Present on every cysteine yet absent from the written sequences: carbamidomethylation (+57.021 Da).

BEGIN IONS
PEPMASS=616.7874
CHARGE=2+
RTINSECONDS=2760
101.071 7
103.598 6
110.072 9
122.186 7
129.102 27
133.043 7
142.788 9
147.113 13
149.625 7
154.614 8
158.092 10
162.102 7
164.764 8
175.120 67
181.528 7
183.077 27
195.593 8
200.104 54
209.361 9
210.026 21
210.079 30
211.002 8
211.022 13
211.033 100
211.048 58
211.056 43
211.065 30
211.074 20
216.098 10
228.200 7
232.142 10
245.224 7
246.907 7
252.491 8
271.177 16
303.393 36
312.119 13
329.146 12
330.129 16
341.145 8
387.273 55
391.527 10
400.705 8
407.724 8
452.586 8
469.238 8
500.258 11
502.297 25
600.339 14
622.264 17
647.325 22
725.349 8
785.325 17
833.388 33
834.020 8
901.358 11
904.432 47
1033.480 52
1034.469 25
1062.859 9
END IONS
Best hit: AQEAGEFSHTR
Probability correct: 0.99
Not ruled out: n/a
Modified residues: none
Formula: C51H77N17O19
Theoretical neutral mass: 1231.5582 Da
Error: +1.7 ppm
Intensity explained: 31%
Bond coverage: 6 of 10
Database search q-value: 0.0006
From protein: Small ribosomal subunit protein uS2m (mRpS2, Q8MSS7)
Protein positions: 138-148
Measured neutral mass: 1231.560 Da
Order not fixed by the main ion series: A1-Q2, G5-E6, S8-T10
What each peak is: 101.071 -> imm Q, 110.072 -> imm H, 158.092 -> y(1)-NH3, 175.120 -> y(1), 183.077 -> b(2)-NH3, 200.104 -> b(2), 312.119 -> b(3)-NH3, 329.146 -> b(3), 500.258 -> y(4), 647.325 -> y(5), 833.388 -> y(7), 904.432 -> y(8), 1033.480 -> y(9)

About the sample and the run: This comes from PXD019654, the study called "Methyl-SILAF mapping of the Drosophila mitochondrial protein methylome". The sample is from Drosophila melanogaster. The proteins underwent trypsin digestion. The data were collected using HCD fragmentation.